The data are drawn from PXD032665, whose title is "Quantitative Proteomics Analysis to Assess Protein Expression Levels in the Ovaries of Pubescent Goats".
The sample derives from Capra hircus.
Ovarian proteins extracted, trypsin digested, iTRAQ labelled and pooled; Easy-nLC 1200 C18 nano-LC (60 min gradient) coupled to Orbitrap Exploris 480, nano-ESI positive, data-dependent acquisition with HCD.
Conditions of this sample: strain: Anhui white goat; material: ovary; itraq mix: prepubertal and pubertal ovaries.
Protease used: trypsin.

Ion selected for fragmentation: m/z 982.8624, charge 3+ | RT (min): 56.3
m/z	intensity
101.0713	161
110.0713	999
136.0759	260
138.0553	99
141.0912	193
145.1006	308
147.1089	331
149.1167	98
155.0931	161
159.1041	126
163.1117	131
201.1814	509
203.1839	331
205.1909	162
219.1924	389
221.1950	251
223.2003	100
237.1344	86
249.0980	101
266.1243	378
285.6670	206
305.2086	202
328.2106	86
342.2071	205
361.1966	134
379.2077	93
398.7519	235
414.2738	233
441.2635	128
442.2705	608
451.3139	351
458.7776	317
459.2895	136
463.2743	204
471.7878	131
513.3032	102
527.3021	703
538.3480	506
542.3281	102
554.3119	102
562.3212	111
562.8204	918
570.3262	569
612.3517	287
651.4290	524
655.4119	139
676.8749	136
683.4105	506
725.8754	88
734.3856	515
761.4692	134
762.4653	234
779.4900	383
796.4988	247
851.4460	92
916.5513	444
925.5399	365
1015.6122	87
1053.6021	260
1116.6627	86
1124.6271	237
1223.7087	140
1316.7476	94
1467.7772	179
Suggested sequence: [+304.2054]-HQILEQAVEDYAETVHQLSK[+304.2054]
Assignment confidence: confident
Could also be: nothing close
Formula: C116[13C]14H208N34[15N]2O41
Theoretical neutral mass: 2945.5708 Da
Precursor mass error: -1.8 ppm
Explained intensity: 74%
Bonds covered: 19 of 19
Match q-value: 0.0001
Stretches of unproven order: none
Fragment matches:
| m/z | ion |
|---|---|
| 101.0713 | imm. Q |
| 110.0713 | imm. H |
| 136.0759 | imm. Y |
| 237.1344 | internal VH |
| 266.1243 | internal HQ |
| 285.6670 | b2^2 |
| 342.2071 | b3^2 |
| 379.2077 | internal HQL |
| 398.7519 | b4^2 |
| 414.2738 | a1 |
| 442.2705 | b1 |
| 451.3139 | y1 |
| 458.7776 | y5^2 |
| 463.2743 | b5^2 |
| 527.3021 | b6^2 |
| 538.3480 | y2 |
| 542.3281 | a2 |
| 554.3119 | b7-NH3^2 |
| 562.8204 | b7^2 |
| 570.3262 | b2 |
| 612.3517 | b8^2 |
| 651.4290 | y3 |
| 655.4119 | a3 |
| 676.8749 | b9^2 |
| 683.4105 | b3 |
| 725.8754 | b10-NH3^2 |
| 734.3856 | b10^2 |
| 761.4692 | y4-H2O |
| 762.4653 | y4-NH3 |
| 779.4900 | y4 |
| 796.4988 | b4 |
| 851.4460 | b12^2 |
| 916.5513 | y5 |
| 925.5399 | b5 |
| 1015.6122 | y6 |
| 1053.6021 | b6 |
| 1116.6627 | y7 |
| 1124.6271 | b7 |
| 1223.7087 | b8 |
| 1316.7476 | y9 |
| 1467.7772 | b10 |